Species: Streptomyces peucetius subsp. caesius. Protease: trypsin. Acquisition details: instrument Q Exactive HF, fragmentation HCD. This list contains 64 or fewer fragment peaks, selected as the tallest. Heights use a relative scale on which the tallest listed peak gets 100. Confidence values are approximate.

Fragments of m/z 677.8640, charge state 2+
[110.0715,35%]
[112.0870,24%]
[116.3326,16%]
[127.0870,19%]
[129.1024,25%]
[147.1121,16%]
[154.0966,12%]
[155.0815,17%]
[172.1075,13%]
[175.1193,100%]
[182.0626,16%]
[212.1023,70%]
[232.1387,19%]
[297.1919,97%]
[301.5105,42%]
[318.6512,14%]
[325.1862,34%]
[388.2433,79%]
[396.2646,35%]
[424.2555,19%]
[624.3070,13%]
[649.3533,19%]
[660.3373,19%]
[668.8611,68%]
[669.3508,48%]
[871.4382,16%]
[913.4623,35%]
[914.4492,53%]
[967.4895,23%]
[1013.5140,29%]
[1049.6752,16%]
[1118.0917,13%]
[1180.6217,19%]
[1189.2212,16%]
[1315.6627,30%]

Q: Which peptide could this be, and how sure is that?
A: GPGLVAQTQDGRR
How sure: firm
Alternatives: none

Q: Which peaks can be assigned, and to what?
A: imm R-NH3 112.09, a2 127.09, b2 155.08, y1 175.12, b3 212.10, a4 297.19, b4 325.19, y3 388.24, b5 424.26, y12 2+ 649.35, precursor-H2O 2+ 668.86, precursor-NH3 2+ 669.35, y8-H2O 913.46, y8-NH3 914.45, b10 967.49, y9-NH3 1013.51, b12 1180.62

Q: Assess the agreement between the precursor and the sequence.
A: The calculated m/z equals 677.8629; accordingly, the error equals +1.6 ppm.

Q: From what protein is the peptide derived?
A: DUF5336 domain-containing protein (OGH68_10200, A0ABY6I4C0), residues 255 to 267.